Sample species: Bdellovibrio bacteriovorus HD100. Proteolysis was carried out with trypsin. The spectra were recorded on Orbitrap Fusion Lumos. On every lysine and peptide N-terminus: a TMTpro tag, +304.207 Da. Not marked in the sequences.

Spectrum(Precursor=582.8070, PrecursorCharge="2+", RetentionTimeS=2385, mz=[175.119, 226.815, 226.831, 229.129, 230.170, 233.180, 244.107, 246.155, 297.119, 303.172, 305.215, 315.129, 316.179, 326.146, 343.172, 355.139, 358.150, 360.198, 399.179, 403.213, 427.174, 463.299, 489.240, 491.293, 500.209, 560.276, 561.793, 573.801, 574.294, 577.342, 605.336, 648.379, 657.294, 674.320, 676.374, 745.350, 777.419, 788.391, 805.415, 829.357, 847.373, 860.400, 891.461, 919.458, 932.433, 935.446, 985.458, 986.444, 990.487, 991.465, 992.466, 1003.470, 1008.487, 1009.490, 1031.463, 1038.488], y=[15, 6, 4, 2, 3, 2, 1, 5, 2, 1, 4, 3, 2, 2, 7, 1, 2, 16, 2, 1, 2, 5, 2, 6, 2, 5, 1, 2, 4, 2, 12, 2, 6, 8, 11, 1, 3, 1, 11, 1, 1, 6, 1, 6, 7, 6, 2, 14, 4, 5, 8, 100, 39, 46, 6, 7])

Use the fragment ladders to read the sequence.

From precursor m/z 582.8070 and charge 2+, the neutral mass comes to 1163.599 Da.

y ladder from the C-terminus, baseline water + proton = 19.018:
y1 175.119: +156.101 = R
y2 246.155: +71.036 = A
y3 360.198: +114.043 = N
y4 489.240: +129.042 = E
y5 560.276: +71.036 = A
y6 674.320: +114.044 = N
From: last y ion; to: whole peptide (MH+); difference: 490.29 = W with the terminal +304.21

Reading the b ions from the N-terminus, with a proton (1.007) as the start:
b1 491.293: +490.286 = W with the terminal +304.21
b2 605.336: +114.043 = N
b3 676.374: +71.038 = A
b4 805.415: +129.041 = E
b5 919.458: +114.043 = N
b6 990.487: +71.029 = A
Between the last b ion and the whole peptide (MH+ - H2O): 156.11 = R

The match is WNAENAR (calculated mass 1163.601 Da).

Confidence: confident
Ion assignments:
175.119	y1
229.129	y2-17
246.155	y2
297.119	NAE-18 internal
305.215	cleaved tag
315.129	NAE internal
343.172	y3-17
360.198	y3
463.299	a1
489.240	y4
491.293	b1
560.276	y5
573.801	p-18^2
574.294	p-17^2
577.342	a2
605.336	b2
648.379	a3
657.294	y6-17
674.320	y6
676.374	b3
777.419	a4
788.391	b4-17
805.415	b4
891.461	a5
919.458	b5
990.487	b6